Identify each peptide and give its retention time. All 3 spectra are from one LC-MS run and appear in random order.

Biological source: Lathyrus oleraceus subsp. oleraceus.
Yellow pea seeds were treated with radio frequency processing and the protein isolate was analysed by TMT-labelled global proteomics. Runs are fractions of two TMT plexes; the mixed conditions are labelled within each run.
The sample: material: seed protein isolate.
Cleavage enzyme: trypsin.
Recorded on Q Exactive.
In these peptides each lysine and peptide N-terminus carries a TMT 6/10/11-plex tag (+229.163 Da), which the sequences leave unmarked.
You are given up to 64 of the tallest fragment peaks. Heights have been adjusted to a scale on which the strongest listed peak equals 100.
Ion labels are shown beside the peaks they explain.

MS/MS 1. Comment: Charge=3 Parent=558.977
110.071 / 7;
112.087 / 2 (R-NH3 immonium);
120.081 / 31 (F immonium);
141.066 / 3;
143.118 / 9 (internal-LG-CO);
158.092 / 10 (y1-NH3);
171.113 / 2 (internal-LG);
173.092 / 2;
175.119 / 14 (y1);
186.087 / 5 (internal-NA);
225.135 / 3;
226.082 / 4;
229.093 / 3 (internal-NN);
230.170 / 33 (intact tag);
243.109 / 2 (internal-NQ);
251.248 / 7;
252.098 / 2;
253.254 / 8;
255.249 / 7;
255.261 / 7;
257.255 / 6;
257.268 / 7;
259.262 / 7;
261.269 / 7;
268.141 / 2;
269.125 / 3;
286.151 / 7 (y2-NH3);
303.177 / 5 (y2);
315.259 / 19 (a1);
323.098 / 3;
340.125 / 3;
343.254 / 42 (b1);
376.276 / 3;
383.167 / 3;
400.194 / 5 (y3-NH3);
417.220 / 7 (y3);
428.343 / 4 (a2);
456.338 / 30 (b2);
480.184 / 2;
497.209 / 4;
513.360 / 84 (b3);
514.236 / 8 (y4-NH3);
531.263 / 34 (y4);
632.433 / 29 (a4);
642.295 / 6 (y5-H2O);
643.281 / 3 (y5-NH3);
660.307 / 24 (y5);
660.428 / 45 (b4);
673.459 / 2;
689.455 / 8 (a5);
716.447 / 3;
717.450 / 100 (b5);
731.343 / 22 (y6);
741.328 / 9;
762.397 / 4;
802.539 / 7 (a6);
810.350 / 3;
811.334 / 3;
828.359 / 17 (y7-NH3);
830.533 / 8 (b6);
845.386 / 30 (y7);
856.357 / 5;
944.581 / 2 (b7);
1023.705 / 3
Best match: LLGFGINAENNQR, 99%
Eluted at 60.0 min

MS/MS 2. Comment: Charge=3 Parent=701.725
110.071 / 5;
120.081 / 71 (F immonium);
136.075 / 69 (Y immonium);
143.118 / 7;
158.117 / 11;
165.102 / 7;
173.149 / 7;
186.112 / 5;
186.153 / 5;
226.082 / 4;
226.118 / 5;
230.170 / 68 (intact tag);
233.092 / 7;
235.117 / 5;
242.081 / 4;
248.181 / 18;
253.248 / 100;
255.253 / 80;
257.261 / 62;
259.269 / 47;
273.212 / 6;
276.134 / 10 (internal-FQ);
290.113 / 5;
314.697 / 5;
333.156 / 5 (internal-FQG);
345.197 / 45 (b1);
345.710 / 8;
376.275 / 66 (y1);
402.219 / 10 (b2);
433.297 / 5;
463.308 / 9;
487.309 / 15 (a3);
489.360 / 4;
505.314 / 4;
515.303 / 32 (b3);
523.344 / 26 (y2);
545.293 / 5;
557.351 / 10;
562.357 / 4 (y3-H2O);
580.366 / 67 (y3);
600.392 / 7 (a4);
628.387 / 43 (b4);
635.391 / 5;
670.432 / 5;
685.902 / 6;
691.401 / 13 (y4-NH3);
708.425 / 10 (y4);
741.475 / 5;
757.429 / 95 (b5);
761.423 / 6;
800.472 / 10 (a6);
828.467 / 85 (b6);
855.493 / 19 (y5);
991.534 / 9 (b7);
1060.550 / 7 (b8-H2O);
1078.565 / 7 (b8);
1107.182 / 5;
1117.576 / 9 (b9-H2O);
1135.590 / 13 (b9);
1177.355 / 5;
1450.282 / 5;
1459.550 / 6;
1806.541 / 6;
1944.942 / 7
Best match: N[Deamidated]GILEAYSGIFQGFK, 99%
Eluted at 89.7 min

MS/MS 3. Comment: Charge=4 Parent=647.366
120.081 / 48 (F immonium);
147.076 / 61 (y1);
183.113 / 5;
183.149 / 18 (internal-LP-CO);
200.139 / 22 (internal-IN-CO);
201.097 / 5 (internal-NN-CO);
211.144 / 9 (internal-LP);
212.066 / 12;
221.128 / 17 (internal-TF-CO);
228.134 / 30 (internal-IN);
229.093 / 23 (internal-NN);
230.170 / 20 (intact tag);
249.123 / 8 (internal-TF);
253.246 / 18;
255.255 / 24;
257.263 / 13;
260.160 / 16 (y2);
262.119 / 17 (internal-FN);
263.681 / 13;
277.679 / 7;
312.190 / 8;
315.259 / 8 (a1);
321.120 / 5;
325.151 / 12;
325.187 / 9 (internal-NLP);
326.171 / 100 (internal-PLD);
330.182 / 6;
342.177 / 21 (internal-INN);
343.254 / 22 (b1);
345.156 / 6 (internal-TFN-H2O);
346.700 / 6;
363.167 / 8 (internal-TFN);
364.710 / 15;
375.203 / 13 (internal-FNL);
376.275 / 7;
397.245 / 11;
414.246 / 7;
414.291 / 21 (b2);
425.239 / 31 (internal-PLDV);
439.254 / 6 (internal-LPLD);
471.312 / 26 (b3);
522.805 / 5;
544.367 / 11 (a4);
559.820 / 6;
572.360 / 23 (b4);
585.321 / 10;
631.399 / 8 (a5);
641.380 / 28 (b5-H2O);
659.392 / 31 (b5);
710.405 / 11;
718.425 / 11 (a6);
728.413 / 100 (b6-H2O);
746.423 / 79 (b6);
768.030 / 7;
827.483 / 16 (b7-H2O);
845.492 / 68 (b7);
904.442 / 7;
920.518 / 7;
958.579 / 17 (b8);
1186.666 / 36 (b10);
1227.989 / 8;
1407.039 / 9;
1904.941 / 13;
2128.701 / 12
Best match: LAGTSSVINNLPLDVVAATFNLQ, 99%
Eluted at 111.0 min